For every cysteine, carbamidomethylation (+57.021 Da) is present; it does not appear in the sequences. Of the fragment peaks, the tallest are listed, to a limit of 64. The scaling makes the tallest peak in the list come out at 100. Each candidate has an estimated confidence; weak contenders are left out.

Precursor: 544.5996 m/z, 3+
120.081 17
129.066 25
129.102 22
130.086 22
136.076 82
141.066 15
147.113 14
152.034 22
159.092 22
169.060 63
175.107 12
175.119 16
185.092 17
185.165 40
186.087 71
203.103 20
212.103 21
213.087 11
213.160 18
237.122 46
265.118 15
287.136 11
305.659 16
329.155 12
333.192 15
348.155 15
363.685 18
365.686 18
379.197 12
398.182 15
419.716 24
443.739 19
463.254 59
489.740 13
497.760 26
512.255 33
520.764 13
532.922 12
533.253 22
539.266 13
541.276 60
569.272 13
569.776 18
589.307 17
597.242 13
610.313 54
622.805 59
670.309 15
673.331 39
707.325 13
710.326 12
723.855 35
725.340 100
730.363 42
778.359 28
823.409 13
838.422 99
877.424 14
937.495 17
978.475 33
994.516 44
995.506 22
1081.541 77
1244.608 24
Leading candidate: GQTTYSGVIDCFRK (confident)
Modifications: only the fixed ones
Precursor mass error: -0.2 ppm
Explained intensity: 64%
Bond coverage: 10 of 13
Order taken from the database: G1-Q2, C11-R13
Peak labels: imm. F 120.08 | y1-H2O+ 129.10 | y1-NH3+ 130.09 | imm. Y 136.08 | y1+ 147.11 | b2-NH3+ 169.06 | internal TT-CO 175.11 | internal TT-H2O 185.09 | internal VI-CO 185.17 | b2+ 186.09 | internal TT 203.10 | internal VI 213.16 | internal TY-CO 237.12 | internal TY 265.12 | b3+ 287.14 | y4++ 305.66 | y6++ 419.72 | y8++ 497.76 | y9++ 541.28 | y4+ 610.31 | y10++ 622.81 | y11++ 673.33 | y5-H2O+ 707.33 | y12++ 723.86 | y5+ 725.34 | y6+ 838.42 | y7+ 937.50 | y8+ 994.52 | y9+ 1081.54 | y10+ 1244.61

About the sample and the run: In terms of species, the sample is from Homo sapiens. Sample details: run type: fraction series; strain: Hep3B; material: cells; health: hepatocellular carcinoma; method: Q Exactive, data-dependent LC-MS/MS; fraction: fraction 8. Fragmentation by HCD.